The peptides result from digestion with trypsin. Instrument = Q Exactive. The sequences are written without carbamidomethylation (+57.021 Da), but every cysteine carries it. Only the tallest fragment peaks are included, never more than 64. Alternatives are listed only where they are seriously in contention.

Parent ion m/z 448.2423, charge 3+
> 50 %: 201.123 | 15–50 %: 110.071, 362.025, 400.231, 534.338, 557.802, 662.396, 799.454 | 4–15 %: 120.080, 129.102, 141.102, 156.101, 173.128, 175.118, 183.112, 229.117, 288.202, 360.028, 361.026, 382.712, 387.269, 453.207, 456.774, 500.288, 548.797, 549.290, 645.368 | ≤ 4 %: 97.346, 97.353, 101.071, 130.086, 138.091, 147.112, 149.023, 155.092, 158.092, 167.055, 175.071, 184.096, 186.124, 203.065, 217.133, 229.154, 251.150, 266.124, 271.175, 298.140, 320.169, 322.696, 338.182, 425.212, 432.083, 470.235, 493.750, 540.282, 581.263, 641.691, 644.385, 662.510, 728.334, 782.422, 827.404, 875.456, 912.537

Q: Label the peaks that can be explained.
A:
mz,ion
175.118,y1
288.202,y2
387.269,y3
534.338,y4
662.396,y5
799.454,y6
400.231,y6^2+
912.537,y7
456.774,y7^2+
500.288,y8^2+
557.802,y9^2+
229.117,b2
158.092,y1-NH3
271.175,y2-NH3
645.368,y5-NH3
782.422,y6-NH3
548.797,y9-H2O^2+
549.290,y9-NH3^2+
201.123,a2
175.071,DS-CO internal
203.065,DS internal
251.150,LH internal
266.124,HQ internal
320.169,SLH-H2O internal
338.182,SLH internal
453.207,DSLH internal
101.071,Q immonium
110.071,H immonium
120.080,F immonium

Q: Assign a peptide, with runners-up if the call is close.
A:
1) DLDSLHQFVLR (confident, 99%)